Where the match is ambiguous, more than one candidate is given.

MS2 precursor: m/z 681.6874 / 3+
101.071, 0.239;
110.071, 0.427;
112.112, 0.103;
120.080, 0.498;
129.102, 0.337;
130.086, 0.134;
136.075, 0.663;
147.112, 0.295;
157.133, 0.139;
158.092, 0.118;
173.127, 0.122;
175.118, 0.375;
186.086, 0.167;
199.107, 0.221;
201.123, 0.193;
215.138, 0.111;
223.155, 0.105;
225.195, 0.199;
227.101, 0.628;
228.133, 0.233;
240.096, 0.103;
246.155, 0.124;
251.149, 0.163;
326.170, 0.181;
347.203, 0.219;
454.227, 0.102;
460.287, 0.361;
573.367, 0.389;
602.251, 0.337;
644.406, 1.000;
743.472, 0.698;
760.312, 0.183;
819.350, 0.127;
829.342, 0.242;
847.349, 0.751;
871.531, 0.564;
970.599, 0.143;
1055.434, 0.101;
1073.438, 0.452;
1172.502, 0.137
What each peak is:
y1	175.118
y2	246.155
y3	347.203
y4	460.287
y5	573.367
y6	644.406
y7	743.472
y8	871.531
y9	970.599
b5	602.251
b7	760.312
b8	847.349
b10	1073.438
b11	1172.502
y1-NH3	158.092
b8-H2O	829.342
b10-H2O	1055.434
a8	819.350
internal PE-CO	199.107
internal LT	215.138
internal PE	227.101
internal VQ	228.133
internal PEV	326.170
internal PEVQ	454.227
imm. Q	101.071
Suggested sequence: RSENDTGSPEVQVALLTAR
Estimated probability: 99%
Mods: none
Monoisotopic mass: 2042.0392 Da
Share of listed intensity explained: 69%
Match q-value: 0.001
Peptide ends: one end was not made by the enzyme

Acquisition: Digestion of the proteins employed trypsin. Spectra were acquired on Q Exactive. Where isotope peaks gave a fragment's charge, it was converted to its singly charged m/z.